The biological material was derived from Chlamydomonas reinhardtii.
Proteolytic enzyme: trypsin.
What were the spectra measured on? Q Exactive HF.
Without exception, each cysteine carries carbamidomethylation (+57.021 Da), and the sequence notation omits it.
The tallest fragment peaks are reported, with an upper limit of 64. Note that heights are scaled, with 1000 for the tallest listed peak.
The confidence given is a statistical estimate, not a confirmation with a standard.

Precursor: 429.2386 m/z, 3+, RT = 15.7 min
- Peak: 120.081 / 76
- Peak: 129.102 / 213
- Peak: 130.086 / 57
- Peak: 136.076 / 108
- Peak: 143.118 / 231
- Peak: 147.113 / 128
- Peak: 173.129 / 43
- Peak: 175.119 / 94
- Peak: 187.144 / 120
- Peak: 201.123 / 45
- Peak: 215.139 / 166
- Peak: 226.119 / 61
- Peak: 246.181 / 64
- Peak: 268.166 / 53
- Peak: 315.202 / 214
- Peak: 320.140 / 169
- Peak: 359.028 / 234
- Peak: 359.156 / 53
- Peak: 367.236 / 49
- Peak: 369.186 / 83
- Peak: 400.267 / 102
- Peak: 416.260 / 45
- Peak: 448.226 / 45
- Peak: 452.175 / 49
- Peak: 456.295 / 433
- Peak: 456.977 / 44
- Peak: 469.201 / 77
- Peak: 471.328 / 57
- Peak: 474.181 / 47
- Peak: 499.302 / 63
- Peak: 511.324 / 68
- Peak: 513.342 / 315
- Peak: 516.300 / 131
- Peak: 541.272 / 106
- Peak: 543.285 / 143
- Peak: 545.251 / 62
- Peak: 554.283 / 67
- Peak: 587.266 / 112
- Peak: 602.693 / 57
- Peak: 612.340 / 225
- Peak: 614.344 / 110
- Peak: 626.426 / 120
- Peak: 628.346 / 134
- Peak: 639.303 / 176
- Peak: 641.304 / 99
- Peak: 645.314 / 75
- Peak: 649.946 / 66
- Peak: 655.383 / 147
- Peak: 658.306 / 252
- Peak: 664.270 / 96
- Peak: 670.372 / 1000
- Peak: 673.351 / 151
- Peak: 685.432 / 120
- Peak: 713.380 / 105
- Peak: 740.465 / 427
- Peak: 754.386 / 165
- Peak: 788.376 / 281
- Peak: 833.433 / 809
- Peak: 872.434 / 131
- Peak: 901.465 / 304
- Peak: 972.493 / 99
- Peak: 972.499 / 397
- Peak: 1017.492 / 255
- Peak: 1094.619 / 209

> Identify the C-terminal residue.
Lysine, symbol K.

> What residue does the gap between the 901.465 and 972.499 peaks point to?
It works out to 71.034, which fits alanine (A) (residue mass 71.037).

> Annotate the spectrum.
147.113 -> y1 +K, 315.202 -> y3 +PA, 545.251 -> y5 +DD, 673.351 -> y6 +K, 788.376 -> y7 +D, 901.465 -> y8 +L, 972.499 -> y9 +A, 543.285 -> y10++ +L, 201.123 -> b2 +VT, 129.102 -> y1-H2O, 130.086 -> y1-NH3, 367.236 -> b4-H2O, 173.129 -> a2

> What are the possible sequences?
VTLALDKDDPAK
Conf.: 0.99
Also possible: -

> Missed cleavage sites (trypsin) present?
1 in total, after K7.